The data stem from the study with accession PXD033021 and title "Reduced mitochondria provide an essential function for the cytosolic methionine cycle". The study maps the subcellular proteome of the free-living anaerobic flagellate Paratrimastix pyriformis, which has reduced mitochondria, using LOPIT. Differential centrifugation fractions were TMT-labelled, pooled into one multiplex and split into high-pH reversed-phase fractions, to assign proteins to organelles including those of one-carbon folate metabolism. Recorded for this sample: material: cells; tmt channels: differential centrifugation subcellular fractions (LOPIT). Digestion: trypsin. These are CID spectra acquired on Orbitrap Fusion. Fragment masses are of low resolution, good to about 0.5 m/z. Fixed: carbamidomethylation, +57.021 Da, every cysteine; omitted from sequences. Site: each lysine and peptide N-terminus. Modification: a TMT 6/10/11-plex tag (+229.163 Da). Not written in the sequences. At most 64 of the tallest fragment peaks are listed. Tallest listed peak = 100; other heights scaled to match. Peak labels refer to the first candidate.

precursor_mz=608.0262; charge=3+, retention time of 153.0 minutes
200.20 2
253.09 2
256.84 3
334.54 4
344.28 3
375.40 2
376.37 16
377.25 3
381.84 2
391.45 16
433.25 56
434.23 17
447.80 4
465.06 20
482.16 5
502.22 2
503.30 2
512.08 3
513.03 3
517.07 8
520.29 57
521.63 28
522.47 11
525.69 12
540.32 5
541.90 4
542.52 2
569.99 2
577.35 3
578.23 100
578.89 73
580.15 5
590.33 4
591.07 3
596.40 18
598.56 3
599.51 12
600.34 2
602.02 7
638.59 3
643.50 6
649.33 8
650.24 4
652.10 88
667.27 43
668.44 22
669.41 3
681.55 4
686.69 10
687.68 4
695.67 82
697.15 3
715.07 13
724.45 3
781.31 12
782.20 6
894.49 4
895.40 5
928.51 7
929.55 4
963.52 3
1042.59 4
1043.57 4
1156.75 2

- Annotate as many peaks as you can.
  y1+ +K at 376.37; y2+ +G at 433.25; y3+ +S at 520.29; y4+ +F at 667.27; y6+ +NL at 894.49; y6++ at 447.80; b1+ +N at 344.28; b3+ +PV at 540.32; b5+ +QL at 781.31; b6+ +F at 928.51; b6++ at 465.06; b7+ +N at 1042.59; b9++ +LF at 652.10; b10++ +S at 695.67; y3-H2O+ at 502.22; y3-NH3+ at 503.30; y4-H2O+ at 649.33; b10-H2O++ at 686.69; b11-H2O++ at 715.07; y7++ or b7++ at 521.63; b8++ or y8++ at 578.23; y1+ isotope at 377.25; y2+ isotope at 434.23; y4-H2O+ isotope at 650.24; b5+ isotope at 782.20; b6+ isotope at 929.55

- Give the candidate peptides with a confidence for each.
  NPVQLFNLFSGK
ID confidence: 0.99

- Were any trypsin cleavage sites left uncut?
  No site was missed.

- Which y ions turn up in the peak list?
  y1, y2, y3, y4 and y6.